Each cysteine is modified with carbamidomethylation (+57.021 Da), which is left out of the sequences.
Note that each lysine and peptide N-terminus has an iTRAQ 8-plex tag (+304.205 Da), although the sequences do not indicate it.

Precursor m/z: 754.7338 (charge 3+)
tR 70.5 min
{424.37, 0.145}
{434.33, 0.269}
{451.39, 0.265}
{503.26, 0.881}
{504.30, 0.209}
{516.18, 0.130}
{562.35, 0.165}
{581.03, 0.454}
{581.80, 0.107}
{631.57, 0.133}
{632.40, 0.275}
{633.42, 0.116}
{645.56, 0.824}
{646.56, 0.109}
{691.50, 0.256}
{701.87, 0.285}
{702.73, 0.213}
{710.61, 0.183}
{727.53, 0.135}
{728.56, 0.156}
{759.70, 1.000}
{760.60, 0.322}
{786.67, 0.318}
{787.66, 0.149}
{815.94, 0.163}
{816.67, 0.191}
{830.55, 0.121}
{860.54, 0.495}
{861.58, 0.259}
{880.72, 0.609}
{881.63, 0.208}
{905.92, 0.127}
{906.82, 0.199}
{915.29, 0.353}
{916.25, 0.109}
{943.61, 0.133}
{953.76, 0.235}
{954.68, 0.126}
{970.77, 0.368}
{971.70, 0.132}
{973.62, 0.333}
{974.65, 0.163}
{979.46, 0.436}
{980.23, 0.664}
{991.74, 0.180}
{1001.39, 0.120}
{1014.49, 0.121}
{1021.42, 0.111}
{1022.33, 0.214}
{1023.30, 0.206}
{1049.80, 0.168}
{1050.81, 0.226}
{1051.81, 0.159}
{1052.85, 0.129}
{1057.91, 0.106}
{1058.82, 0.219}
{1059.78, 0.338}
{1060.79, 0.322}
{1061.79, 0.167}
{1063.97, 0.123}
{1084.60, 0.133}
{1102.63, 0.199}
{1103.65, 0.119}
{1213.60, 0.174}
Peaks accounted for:
759.70 → b10²⁺
503.26 → y4
645.56 → b8²⁺
880.72 → b12²⁺
860.54 → y7
581.03 → b7²⁺
915.29 → y15²⁺
973.62 → y8
786.67 → y13²⁺
701.87 → b9²⁺
632.40 → y5
434.33 → b1
861.58 → y7 M+1
691.50 → b3
504.30 → y4 M+1
1102.63 → y9
562.35 → b2
815.94 → b11²⁺
974.65 → y8 M+1
424.37 → b4²⁺
727.53 → y6-H2O
943.61 → b5-NH3
830.55 → b4-NH3
1001.39 → b14²⁺
1103.65 → y9 M+1
633.42 → y5 M+1
Sequence: EQERLAEELDLELQSR
Conf.: 99%
Modifications: only the fixed ones | Elemental formula: C88[13C]7H160N27[15N]O35 | Precursor error: -0.5 ppm | Bonds covered: 11 of 15 | Protein: non-specific serine/threonine protein kinase (Cdc42bpg, D3Z837) | Residues: 654-669 | Observed mass: 2261.180 Da

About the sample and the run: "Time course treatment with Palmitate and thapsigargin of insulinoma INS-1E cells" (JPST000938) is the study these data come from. Material from Rattus rattus was analysed. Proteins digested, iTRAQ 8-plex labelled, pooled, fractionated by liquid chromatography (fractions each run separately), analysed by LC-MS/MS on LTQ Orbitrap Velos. Experimental condition: material: INS-1E insulinoma cells; strain: INS-1E. Cleaved with trypsin. Fragment spectra were generated by CID and measured on LTQ Orbitrap Velos. Fragment m/z values are accurate only to about 0.5.